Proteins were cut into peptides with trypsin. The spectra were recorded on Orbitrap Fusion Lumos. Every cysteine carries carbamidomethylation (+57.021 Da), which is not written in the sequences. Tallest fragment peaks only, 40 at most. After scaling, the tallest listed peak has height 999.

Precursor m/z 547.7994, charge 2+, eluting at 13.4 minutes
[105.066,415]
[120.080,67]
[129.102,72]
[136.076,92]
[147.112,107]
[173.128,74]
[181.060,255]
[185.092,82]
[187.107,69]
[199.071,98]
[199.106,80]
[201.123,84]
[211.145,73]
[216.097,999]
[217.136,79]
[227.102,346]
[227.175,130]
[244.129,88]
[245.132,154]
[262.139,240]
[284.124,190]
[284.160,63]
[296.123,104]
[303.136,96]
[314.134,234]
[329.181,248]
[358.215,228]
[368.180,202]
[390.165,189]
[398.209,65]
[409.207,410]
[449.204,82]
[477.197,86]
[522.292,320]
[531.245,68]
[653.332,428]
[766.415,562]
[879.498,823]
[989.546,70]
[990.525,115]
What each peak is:
mz,ion
120.080,immonium F
129.102,y1-18
147.112,y1
199.071,b2-17
216.097,b2
217.136,int. LM-28
227.175,int. LL
244.129,y2-18
245.132,int. LM
262.139,y2
329.181,b3
358.215,int. LLM
409.207,y3
522.292,y4
653.332,y5
766.415,y6
879.498,y7
989.546,y8-18
990.525,y8-17
Peptide call: SQLLMLFDK - near certain, 99%
Elemental formula: C50H83N11O14S
Error: +0.1 ppm
Backbone bonds with an ion: 7 of 8